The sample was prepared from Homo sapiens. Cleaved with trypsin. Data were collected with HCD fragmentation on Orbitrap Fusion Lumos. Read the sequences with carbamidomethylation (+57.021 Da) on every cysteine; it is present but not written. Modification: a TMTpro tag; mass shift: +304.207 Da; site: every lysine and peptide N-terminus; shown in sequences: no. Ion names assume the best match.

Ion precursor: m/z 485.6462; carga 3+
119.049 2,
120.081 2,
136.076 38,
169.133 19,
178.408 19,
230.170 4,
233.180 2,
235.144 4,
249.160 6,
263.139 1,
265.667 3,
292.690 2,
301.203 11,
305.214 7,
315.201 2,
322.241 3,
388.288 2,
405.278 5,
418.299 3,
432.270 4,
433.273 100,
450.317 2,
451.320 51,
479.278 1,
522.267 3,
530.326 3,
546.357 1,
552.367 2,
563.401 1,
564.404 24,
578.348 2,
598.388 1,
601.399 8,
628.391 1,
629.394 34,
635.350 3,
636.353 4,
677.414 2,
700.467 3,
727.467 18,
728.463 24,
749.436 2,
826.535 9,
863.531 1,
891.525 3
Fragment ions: [(136.076, "immonium Y"), (235.144, "int VY-CO"), (263.139, "int VY"), (305.214, "whole tag"), (405.278, "a1"), (433.273, "b1"), (451.320, "y1"), (530.326, "b2"), (564.404, "y2"), (601.399, "a3"), (629.394, "b3"), (700.467, "a4"), (727.467, "y3"), (728.463, "b4"), (826.535, "y4"), (863.531, "a5"), (891.525, "b5")]
ID: QPVVYLK - very high
Modified residues: only the fixed ones; Precursor mass error: +1.0 ppm; Explained intensity: 75%; Protein's organism: Homo sapiens; Residues the ladder does not order: none